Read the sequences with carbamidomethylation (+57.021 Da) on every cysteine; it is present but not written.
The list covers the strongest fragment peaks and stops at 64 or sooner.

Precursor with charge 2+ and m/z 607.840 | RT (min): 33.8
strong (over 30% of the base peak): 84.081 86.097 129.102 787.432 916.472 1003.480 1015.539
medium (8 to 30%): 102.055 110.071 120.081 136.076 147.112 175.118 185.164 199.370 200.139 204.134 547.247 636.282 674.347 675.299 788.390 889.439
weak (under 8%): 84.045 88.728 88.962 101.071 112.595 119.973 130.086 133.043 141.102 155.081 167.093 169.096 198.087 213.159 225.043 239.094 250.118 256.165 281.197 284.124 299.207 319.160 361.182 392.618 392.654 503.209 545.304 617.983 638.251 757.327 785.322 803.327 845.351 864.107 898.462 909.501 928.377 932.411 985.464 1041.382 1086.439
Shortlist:
* AKVELEELQR, probability 99%
Modifications: none
Molecular formula: C52H91N15O18
Backbone bonds with an ion: 6 of 9
Observed mass: 1213.665 Da
Residues whose order the peaks leave open: A1-K2, E7-Q9
Interpreted peaks:
* 84.045 = imm(E-H2O)
* 84.081 = imm(K-NH3)
* 86.097 = imm(L/I)
* 101.071 = imm(Q)
* 102.055 = imm(E)
* 175.118 = y1
* 200.139 = b2
* 281.197 = b3-H2O
* 299.207 = b3
* 545.304 = y4
* 674.347 = y5
* 787.432 = y6
* 898.462 = y7-H2O
* 916.472 = y7
* 1015.539 = y8
Likely co-fragmented peptide: LVNTLQADADR, charge 2, m/z 608.32; its peaks: b2 213.159, y3 361.182, y5 547.247, y7 788.390, y8 889.439, y9 1003.480

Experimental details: The sample under study is from Schistosoma mansoni. Proteins were subjected to digestion with trypsin. The data come from Q Exactive HF.